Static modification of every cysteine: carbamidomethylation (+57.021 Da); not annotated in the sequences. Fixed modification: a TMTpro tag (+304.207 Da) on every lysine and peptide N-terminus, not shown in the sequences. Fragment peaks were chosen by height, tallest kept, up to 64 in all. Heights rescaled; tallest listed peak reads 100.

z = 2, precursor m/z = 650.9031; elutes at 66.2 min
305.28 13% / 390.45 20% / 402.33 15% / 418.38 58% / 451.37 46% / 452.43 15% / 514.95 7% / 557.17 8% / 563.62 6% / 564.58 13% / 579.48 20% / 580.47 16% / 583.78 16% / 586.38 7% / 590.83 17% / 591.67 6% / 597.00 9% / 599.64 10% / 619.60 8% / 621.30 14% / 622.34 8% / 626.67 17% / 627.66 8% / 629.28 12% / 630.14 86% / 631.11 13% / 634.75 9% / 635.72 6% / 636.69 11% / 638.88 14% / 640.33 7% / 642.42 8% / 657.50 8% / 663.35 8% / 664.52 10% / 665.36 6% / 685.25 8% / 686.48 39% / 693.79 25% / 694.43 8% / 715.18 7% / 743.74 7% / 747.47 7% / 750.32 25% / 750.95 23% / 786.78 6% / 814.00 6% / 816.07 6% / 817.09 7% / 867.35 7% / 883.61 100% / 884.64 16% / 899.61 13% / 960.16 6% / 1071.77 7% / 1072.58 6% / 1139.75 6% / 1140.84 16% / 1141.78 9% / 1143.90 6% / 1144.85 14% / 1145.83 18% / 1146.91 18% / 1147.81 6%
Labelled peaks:
* 883.61 = y8
* 418.38 = b1
* 390.45 = a1
* 884.64 = y8 iso1
* 402.33 = y3
* 899.61 = b6
* 657.50 = b4
* 586.38 = b3
Interpretation: LPAALEQVR
Estimated probability: 0.98
Monoisotopic mass: 1299.7835 Da
Mass error: +6.2 ppm
Intensity explained: 24%
Bond coverage: 4 of 8
From protein: Next to BRCA1 gene 1 protein (NBR1, Q14596)

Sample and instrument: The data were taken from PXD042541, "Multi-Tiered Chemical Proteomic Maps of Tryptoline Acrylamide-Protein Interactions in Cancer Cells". Sample origin: Homo sapiens. Conditions of this sample: strain: Ramos; material: cells. Proteolysis was carried out with trypsin. Which fragmentation method? CID. Fragment m/z values are accurate only to about 0.5.